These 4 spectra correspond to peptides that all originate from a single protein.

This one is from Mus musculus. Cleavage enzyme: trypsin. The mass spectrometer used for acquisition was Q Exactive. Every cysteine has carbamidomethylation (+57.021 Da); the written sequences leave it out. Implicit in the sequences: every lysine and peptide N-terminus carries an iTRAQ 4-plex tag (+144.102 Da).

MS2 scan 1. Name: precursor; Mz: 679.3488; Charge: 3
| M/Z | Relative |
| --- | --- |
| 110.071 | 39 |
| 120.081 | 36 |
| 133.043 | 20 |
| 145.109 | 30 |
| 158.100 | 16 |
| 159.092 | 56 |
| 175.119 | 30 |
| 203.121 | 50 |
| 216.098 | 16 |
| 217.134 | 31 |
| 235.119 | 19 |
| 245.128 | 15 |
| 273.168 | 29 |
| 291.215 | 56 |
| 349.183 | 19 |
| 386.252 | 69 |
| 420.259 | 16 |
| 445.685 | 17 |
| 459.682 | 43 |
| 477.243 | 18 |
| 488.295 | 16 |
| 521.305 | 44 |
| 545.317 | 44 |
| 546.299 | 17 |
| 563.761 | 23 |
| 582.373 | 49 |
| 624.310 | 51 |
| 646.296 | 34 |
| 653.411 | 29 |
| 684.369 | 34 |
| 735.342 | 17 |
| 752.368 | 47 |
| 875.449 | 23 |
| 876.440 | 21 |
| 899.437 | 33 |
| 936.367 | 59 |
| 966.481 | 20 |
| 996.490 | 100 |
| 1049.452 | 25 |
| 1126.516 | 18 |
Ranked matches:
  QLPVASGQDPFQFQSSR (confidence 99%)
Peak assignments:
- 996.490: y8
- 386.252: b2
- 624.310: y5
- 582.373: b4
- 752.368: y6
- 120.081: immonium F
- 899.437: y7
- 217.134: int PF-CO
- 145.109: intact tag
- 175.119: y1
- 653.411: b5
- 273.168: b1
- 349.183: y3
- 477.243: y4
- 735.342: y6-NH3
- 216.098: int QS
- 245.128: int PF

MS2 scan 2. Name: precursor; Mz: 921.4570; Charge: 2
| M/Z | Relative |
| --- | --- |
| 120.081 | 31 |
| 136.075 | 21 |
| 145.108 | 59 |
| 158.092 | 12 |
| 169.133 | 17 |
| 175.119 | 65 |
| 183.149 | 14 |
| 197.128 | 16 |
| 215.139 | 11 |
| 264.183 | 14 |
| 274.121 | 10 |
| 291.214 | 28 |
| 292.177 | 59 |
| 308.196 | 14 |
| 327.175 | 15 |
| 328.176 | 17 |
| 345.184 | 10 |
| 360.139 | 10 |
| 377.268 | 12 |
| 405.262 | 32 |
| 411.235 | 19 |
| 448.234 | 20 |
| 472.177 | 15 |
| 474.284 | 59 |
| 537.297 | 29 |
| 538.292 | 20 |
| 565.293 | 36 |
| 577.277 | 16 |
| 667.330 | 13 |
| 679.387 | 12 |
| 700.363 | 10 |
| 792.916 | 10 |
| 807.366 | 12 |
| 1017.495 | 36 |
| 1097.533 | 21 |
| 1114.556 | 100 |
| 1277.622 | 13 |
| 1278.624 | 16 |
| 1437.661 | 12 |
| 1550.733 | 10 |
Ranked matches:
  FLCYPPITEELCR (confidence 99%)
Peak assignments:
- 1114.556: y9
- 175.119: y1
- 292.177: b1
- 145.108: intact tag
- 1017.495: y8
- 565.293: b3
- 405.262: b2
- 120.081: immonium F
- 537.297: a3
- 1097.533: y9-NH3
- 136.075: immonium Y
- 448.234: y3
- 577.277: y4
- 197.128: int IT-H2O
- 1278.624: y10 isotope
- 308.196: int PPI
- 264.183: a1
- 1277.622: y10
- 667.330: int PPITEE
- 807.366: y6
- 1437.661: y11
- 158.092: y1-NH3
- 377.268: a2
- 215.139: int IT
- 274.121: int LC
- 360.139: int TEE
- 1550.733: y12

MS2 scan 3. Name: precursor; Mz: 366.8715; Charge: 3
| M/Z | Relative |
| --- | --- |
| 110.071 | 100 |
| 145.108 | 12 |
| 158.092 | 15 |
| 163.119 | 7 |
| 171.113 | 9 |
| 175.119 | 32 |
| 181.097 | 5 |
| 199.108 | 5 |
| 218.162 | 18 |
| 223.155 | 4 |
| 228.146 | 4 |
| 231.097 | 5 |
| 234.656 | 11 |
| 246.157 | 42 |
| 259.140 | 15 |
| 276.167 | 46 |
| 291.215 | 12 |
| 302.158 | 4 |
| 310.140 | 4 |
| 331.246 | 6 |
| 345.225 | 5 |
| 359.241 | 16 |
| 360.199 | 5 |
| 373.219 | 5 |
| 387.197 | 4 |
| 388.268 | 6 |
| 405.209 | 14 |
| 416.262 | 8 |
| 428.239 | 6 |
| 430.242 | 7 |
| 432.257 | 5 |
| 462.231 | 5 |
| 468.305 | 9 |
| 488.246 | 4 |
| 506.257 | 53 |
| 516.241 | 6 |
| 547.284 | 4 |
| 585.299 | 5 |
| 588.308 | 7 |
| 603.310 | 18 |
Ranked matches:
  TLHPTETR (confidence 99%)
Peak assignments:
- 110.071: immonium H
- 506.257: y4
- 276.167: y2
- 246.157: b1
- 175.119: y1
- 603.310: y5
- 218.162: a1
- 359.241: b2
- 158.092: y1-NH3
- 259.140: y2-NH3
- 405.209: y3
- 145.108: intact tag
- 468.305: a3
- 171.113: int PT-CO
- 331.246: a2
- 585.299: y5-H2O
- 231.097: int TE
- 199.108: int PT
- 181.097: int PT-H2O
- 387.197: y3-H2O
- 488.246: y4-H2O
- 302.158: y5 2+

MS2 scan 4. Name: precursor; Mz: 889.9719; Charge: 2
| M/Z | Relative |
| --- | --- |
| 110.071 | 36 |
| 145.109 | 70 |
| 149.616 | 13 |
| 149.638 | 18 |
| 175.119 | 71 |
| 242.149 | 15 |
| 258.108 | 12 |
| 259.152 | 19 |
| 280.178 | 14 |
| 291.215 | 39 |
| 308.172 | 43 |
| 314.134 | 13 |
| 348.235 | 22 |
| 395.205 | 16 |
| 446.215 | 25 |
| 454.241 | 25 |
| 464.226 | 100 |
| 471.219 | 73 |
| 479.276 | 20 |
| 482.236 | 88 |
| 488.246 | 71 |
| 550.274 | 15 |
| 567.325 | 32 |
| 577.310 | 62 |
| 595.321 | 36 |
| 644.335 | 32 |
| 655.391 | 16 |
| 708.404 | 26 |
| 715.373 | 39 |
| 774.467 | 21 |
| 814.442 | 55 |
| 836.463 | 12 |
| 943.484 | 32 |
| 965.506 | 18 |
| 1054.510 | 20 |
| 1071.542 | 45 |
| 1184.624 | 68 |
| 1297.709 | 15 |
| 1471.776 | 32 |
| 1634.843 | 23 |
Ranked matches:
  YSSILQEVAGVPSER (confidence 99%)
Peak assignments:
- 464.226: b3-H2O
- 482.236: b3
- 471.219: y4-NH3
- 175.119: y1
- 488.246: y4
- 145.109: intact tag
- 1184.624: y11
- 577.310: b4-H2O
- 814.442: y8
- 1071.542: y10
- 308.172: b1
- 715.373: y7
- 595.321: b4
- 943.484: y9
- 567.325: a4
- 644.335: y6
- 1471.776: y14
- 708.404: b5
- 454.241: a3
- 1054.510: y10-NH3
- 965.506: b7
- 395.205: b2
- 1297.709: y12
- 242.149: int LQ
- 280.178: a1
- 314.134: int PSE
- 258.108: int QE
- 836.463: b6

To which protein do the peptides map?
Lamin tail domain-containing protein 2 (Lmntd2, Q0VET5).

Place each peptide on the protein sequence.
YSSILQEVAGVPSER (99-113), QLPVASGQDPFQFQSSR (444-460), TLHPTETR (557-564), FLCYPPITEELCR (650-662).

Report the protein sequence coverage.
Residues covered: 53; residues in the protein: 664; coverage: 8%.